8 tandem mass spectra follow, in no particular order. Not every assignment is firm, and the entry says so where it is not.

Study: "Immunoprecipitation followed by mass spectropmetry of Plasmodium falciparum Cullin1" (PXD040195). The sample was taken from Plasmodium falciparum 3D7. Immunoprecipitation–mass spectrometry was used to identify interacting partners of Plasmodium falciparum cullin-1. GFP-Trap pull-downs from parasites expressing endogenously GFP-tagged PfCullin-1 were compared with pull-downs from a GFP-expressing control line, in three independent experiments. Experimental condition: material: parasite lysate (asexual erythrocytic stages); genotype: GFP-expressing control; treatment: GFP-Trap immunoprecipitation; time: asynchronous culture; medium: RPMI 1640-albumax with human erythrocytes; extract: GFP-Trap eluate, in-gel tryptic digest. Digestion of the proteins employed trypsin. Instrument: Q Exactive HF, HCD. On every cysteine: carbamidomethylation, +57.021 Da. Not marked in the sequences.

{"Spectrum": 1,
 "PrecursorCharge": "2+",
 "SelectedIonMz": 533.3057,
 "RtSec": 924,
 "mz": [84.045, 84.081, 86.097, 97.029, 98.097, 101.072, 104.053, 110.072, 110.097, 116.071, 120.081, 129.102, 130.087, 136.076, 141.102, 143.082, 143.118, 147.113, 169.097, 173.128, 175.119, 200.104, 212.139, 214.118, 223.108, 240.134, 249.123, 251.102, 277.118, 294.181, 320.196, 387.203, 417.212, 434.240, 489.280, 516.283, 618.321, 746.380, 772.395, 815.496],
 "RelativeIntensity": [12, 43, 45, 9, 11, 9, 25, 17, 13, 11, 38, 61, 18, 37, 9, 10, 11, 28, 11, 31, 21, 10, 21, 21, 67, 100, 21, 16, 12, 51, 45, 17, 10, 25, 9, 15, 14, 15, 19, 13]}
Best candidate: unidentified

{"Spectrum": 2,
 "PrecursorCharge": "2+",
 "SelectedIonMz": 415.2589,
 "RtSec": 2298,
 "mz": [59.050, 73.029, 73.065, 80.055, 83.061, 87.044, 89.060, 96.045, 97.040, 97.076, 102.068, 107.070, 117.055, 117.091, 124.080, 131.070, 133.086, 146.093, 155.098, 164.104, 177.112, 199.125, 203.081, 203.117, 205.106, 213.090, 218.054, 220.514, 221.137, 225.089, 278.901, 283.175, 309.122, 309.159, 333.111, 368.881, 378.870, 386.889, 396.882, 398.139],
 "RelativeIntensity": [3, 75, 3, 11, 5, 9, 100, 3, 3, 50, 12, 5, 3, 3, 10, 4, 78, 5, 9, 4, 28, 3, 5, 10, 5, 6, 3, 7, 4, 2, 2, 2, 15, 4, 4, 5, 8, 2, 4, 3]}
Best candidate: no peptide assigned

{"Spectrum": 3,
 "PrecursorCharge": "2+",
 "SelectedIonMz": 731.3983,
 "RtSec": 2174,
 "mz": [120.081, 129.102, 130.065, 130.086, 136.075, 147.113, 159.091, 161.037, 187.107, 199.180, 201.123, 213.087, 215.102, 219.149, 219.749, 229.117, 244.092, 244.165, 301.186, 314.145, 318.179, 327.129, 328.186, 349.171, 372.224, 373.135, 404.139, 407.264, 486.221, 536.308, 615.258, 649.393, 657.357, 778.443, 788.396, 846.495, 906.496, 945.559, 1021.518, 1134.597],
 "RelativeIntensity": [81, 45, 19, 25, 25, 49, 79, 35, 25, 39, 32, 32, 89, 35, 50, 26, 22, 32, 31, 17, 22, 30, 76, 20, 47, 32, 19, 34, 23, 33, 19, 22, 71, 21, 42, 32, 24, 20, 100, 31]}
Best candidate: VDLLNQEIEFLK via the M+1 peak - highly likely
Assigned peaks:
imm(F)	120.081
y1-18	129.102
y1-17	130.086
y1	147.113
a2	187.107
b2	215.102
b3	328.186
y3	407.264
y4	536.308
y5	649.393
y7	906.496

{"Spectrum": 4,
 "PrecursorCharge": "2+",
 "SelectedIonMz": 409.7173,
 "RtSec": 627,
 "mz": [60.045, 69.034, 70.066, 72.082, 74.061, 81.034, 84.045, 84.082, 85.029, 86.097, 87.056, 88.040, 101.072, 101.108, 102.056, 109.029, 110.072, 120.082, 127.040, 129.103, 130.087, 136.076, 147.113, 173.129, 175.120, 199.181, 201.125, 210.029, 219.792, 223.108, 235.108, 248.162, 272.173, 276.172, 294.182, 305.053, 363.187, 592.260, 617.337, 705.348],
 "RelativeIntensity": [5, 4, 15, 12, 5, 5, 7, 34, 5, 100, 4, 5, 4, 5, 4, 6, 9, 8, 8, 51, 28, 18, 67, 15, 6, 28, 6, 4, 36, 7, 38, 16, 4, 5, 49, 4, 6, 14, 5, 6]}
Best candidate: LINDDTK - highly likely
Assigned peaks:
imm(T)	74.061
imm(K-17)	84.082
imm(L/I)	86.097
imm(N)	87.056
imm(D)	88.040
imm(K)	101.108
y1-18	129.103
y1-17	130.087
y1	147.113
a2	199.181
y2	248.162
y3	363.187
y5	592.260
y6	705.348

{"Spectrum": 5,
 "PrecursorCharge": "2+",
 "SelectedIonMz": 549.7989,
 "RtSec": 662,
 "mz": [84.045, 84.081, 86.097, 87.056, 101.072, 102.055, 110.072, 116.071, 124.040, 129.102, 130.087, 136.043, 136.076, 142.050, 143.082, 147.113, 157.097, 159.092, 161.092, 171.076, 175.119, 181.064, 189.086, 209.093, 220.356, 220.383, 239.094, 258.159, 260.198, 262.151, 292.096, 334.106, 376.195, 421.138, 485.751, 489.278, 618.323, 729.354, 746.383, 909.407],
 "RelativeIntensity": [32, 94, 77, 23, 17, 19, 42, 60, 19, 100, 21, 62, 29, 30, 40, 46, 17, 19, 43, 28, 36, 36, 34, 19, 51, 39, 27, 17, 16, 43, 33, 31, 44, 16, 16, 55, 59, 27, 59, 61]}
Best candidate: no reliable match

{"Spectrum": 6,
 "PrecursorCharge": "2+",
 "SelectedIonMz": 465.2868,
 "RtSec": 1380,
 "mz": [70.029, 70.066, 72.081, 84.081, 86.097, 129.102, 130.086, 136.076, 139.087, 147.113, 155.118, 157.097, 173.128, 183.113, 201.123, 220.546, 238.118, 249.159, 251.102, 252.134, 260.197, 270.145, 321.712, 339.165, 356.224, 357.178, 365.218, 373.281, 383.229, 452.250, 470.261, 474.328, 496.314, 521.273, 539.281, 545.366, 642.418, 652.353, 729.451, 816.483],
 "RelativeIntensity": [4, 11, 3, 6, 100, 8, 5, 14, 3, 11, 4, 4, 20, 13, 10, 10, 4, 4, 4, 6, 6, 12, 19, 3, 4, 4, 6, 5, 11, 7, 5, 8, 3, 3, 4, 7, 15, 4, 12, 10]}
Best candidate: not identified

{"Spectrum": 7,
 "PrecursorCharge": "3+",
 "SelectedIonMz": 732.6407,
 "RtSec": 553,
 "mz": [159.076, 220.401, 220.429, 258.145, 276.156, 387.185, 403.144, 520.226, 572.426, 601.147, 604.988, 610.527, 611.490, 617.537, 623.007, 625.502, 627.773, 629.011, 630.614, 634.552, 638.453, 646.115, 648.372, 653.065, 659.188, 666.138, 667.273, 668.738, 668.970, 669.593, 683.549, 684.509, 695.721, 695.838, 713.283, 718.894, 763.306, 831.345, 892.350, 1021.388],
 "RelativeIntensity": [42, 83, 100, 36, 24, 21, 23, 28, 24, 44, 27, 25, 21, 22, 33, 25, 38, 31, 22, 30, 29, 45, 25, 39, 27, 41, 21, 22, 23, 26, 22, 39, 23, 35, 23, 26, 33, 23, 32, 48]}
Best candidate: TGEDKNADESKEENEDEEK - highly likely
Assigned peaks:
b2	159.076
y2-18	258.145
y2	276.156
y3-18	387.185
b4	403.144
y4	520.226
y6	763.306
b8	831.345
y7	892.350
y8	1021.388

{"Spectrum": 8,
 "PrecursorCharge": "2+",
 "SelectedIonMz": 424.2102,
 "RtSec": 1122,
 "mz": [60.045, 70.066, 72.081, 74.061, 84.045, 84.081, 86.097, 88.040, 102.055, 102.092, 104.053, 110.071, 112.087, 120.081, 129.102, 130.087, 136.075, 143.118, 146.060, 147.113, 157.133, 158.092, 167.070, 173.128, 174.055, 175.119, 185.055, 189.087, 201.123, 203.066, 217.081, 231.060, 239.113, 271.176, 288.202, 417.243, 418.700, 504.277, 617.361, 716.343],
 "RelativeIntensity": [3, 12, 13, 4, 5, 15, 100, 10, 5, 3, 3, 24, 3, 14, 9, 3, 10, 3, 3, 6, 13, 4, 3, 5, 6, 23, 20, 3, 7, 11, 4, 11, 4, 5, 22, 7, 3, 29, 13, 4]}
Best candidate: DDLSEIR - highly likely
Assigned peaks:
imm(S)	60.045
imm(E-18)	84.045
imm(L/I)	86.097
a1	88.040
imm(E)	102.055
imm(R-17)	112.087
y1-17	158.092
int(LS-28)	173.128
y1	175.119
int(SE-28)	189.087
int(LS)	201.123
a2	203.066
int(SE)	217.081
b2	231.060
y2-17	271.176
y2	288.202
y3	417.243
y4	504.277
y5	617.361